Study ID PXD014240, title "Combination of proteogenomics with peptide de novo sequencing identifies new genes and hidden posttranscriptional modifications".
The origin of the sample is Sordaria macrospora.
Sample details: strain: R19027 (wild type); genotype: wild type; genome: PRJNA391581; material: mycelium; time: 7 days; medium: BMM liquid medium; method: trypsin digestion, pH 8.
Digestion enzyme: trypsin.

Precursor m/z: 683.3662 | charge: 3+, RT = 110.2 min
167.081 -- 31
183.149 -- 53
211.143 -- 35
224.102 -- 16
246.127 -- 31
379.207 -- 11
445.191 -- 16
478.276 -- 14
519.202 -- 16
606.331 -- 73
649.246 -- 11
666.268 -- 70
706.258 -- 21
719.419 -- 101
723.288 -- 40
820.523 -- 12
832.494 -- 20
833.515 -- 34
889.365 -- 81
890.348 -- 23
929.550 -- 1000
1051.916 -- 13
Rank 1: C[Carbamidomethyl]IMNFGPSLVPLLQVGFR
ID confidence: confident, 99%
Could also be: none found
Calculated monoisotopic mass: 2047.0747 Da; Share of listed intensity explained: 93%; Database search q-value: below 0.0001; Species: Sordaria macrospora; Observed mass: 2047.077 Da; Residues the ladder does not order: C1-N4, P7-V10, G16-R18
Interpreted peaks:
  379.21 y3 +GFR
  478.28 y4 +V
  606.33 y5 +Q
  719.42 y6 +L
  832.49 y7 +L
  929.55 y8 +P
  519.20 b4
  666.27 b5 +F
  723.29 b6 +G
  649.25 b5-NH3
  706.26 b6-NH3
  889.37 b8-H2O
  890.35 b8-NH3
  246.13 a2
  183.15 internal PL-CO
  211.14 internal PL